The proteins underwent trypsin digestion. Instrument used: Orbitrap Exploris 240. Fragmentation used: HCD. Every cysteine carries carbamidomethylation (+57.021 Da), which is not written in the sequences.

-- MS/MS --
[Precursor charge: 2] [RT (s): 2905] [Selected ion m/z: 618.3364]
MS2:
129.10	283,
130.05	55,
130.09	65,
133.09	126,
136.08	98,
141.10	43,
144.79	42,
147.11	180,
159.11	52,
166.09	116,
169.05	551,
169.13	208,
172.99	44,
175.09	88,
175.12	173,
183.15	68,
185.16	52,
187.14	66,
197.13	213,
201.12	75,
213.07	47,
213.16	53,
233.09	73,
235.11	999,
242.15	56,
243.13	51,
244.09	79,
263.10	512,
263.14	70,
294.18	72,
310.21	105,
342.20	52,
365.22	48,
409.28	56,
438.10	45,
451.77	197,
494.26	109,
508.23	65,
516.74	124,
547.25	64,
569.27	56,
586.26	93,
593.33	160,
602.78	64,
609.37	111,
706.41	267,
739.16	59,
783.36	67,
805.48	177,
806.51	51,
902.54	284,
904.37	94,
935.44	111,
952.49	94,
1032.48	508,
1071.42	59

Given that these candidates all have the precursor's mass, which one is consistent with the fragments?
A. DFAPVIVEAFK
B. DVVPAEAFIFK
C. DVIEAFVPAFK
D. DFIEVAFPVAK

Select A (DFAPVIVEAFK). The b and y ion matches total 10 for A, 2 for B, 3 for C and 2 for D.

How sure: 99%
Interpreted peaks:
235.11,a_2+
263.10,b_2+
902.54,y_8+
129.10,y_1-H2O+
706.41,y_6+
451.77,y_8++
147.11,y_1+
805.48,y_7+
593.33,y_5+
494.26,y_4+
310.21,int PVI
294.18,y_2+
130.09,y_1-NH3+
342.20,int IVE
365.22,y_3+